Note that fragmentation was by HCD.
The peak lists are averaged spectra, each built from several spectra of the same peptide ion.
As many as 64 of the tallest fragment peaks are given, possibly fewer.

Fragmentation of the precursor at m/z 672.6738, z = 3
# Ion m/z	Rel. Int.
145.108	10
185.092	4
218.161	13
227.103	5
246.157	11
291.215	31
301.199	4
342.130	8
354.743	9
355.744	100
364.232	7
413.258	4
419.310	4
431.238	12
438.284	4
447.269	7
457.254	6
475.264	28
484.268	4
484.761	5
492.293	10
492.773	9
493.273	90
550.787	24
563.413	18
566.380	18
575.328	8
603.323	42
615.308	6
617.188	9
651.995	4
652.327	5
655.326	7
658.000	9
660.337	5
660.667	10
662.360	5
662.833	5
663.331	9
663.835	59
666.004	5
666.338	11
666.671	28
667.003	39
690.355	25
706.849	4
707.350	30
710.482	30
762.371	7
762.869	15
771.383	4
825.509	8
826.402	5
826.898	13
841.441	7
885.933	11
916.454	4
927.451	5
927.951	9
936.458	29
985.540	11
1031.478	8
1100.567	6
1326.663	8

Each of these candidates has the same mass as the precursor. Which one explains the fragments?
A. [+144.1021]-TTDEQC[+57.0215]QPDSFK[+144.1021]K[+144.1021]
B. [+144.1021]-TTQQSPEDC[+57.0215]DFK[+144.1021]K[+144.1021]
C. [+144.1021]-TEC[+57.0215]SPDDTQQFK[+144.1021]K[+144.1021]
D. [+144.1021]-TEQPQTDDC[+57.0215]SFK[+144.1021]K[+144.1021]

Choice B ([+144.1021]-TTQQSPEDC[+57.0215]DFK[+144.1021]K[+144.1021]). b and y ion matches: 6 for A, 22 for B, 6 for C and 6 for D.

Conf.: very high
Peak identities: 145.108 -> tag ion | 185.092 -> internal-SP | 218.161 -> a1 | 227.103 -> internal-PE | 246.157 -> b1 | 291.215 -> y1 | 342.130 -> internal-PED | 355.744 -> y3(2+) | 413.258 -> y4(2+) | 447.269 -> a3 | 457.254 -> b3-H2O | 475.264 -> b3 | 484.268 -> y5-H2O(2+) | 484.761 -> y5-NH3(2+) | 493.273 -> y5(2+) | 550.787 -> y6(2+) | 563.413 -> y2 | 575.328 -> a4 | 603.323 -> b4 | 615.308 -> y7(2+) | 617.188 -> internal-PEDC[+57.0215]D | 655.326 -> y8-NH3(2+) | 662.360 -> a5 | 663.835 -> y8(2+) | 666.671 -> prec-H2O(3+) | 667.003 -> prec-NH3(3+) | 690.355 -> b5 | 707.350 -> y9(2+) | 710.482 -> y3 | 762.371 -> y10-H2O(2+) | 762.869 -> y10-NH3(2+) | 771.383 -> y10(2+) | 825.509 -> y4 | 826.402 -> y11-H2O(2+) | 826.898 -> y11-NH3(2+) | 885.933 -> y12(2+) | 916.454 -> b7 | 985.540 -> y5 | 1031.478 -> b8 | 1100.567 -> y6 | 1326.663 -> y8